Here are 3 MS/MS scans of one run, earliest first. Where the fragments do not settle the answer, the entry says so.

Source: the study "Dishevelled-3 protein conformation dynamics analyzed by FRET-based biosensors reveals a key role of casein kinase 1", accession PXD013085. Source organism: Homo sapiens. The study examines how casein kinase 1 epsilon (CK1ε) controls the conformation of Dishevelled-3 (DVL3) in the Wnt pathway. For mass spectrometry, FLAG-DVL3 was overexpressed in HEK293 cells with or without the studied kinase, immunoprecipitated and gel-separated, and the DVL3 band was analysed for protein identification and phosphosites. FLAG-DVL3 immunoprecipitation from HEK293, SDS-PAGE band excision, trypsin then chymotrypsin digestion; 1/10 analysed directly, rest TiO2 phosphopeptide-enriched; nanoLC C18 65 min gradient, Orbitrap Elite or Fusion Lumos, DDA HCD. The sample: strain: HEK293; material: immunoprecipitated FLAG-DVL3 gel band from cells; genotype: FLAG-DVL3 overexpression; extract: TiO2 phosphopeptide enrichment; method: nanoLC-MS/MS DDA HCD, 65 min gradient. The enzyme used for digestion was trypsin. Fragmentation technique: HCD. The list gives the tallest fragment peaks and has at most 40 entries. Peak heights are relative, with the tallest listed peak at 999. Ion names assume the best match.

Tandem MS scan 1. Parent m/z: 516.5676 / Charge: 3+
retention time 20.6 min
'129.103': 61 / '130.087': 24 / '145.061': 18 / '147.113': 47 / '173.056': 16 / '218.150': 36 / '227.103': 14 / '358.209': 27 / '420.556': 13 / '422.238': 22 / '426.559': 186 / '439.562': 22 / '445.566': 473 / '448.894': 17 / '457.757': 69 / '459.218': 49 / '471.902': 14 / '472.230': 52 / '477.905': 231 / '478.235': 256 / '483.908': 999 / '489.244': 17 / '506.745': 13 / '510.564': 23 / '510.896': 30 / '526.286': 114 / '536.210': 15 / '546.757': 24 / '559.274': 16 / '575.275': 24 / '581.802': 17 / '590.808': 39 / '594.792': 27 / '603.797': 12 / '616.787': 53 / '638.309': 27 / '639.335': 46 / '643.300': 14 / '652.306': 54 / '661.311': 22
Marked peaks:
| m/z | ion |
|---|---|
| 147.113 | y1+ |
| 218.150 | y2+ |
| 506.745 | y9++ |
| 459.218 | y12+++ |
| 173.056 | b2+ |
| 536.210 | b5+ |
| 489.244 | b9++ |
| 546.757 | b10++ |
| 129.103 | y1-H2O+ |
| 130.087 | y1-NH3+ |
| 358.209 | y4-H3PO4+ |
| 422.238 | y8-H3PO4++ |
| 457.757 | y9-H3PO4++ |
| 526.286 | y10-H3PO4++ |
| 590.808 | y11-H3PO4++ |
| 639.335 | y12-H3PO4++ |
| 616.787 | b12-H3PO4++ |
| 652.306 | b13-H3PO4++ |
| 145.061 | a2+ |
| 483.908 | precursor-H3PO4+++ |
| 510.564 | precursor-H2O+++ |
| 510.896 | precursor-NH3+++ |
| 227.103 | internal-PE |
Candidates, best first: {"DGPEHATRLN(deam)GT(ph)AK": "80%", "other": "20%"}

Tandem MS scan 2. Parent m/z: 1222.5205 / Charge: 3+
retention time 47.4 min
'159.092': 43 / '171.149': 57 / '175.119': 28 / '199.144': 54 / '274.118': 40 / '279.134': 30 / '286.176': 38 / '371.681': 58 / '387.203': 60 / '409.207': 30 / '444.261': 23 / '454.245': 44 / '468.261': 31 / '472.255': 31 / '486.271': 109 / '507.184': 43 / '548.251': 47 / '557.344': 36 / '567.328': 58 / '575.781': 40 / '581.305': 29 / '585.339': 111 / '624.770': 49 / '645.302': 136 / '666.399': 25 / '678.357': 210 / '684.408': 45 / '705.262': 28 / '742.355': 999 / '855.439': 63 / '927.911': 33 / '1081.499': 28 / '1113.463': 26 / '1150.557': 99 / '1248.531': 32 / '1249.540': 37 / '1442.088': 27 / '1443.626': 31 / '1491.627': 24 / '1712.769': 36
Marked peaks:
| m/z | ion |
|---|---|
| 175.119 | y1+ |
| 548.251 | y4+ |
| 645.302 | y5+ |
| 742.355 | y6+ |
| 371.681 | y6++ |
| 855.439 | y7+ |
| 1248.531 | y10+ |
| 624.770 | y10++ |
| 199.144 | b2+ |
| 286.176 | b3+ |
| 472.255 | b4+ |
| 585.339 | b5+ |
| 684.408 | b6+ |
| 1712.769 | b16+ |
| 581.305 | y5-CH4SO+ |
| 678.357 | y6-CH4SO+ |
| 1150.557 | y10-H3PO4+ |
| 575.781 | y10-H3PO4++ |
| 927.911 | y16-H3PO4++ |
| 1442.088 | y26-H3PO4++ |
| 1491.627 | y27-H3PO4++ |
| 454.245 | b4-H2O+ |
| 567.328 | b5-H2O+ |
| 666.399 | b6-H2O+ |
| 171.149 | a2+ |
| 444.261 | a4+ |
| 557.344 | a5+ |
| 274.118 | internal-SW |
| 387.203 | internal-SWL |
| 486.271 | internal-VSWL |
| 507.184 | internal-PS(ph)EL |
| 705.262 | internal-PFC(cam)ADN |
| 159.092 | imm(W) |
| 1249.540 | y10+ M+1 |
Candidates, best first: {"VVSWLVSAEGS(ph)HPDPAPFC(cam)ADNPS(ph)ELPPPM(ox)ER at M+1": "50%", "VVSWLVS(ph)AEGSHPDPAPFC(cam)ADNPS(ph)ELPPPM(ox)ER at M+1": "40%"}

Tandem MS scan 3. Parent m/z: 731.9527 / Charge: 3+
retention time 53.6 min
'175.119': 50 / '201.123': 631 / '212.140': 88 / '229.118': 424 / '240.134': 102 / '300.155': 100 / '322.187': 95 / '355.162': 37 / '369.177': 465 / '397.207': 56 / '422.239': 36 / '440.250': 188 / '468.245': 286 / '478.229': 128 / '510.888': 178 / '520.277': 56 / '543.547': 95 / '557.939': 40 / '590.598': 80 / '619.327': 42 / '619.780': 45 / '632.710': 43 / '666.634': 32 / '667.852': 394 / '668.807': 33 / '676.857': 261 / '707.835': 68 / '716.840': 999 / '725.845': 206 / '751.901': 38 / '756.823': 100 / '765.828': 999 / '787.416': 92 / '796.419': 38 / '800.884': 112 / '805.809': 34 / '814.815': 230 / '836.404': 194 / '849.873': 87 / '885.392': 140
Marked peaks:
| m/z | ion |
|---|---|
| 175.119 | y1+ |
| 322.187 | y2+ |
| 814.815 | y12++ |
| 229.118 | b2+ |
| 300.155 | b3+ |
| 765.828 | y12-H3PO4++ |
| 805.809 | y12-H2O++ |
| 369.177 | b4-H3PO4+ |
| 468.245 | b5-H3PO4+ |
| 201.123 | a2+ |
Candidates, best first: {"DLAS(ph)VPPELT(ph)AS(ph)RQS(ph)FR": "90%"}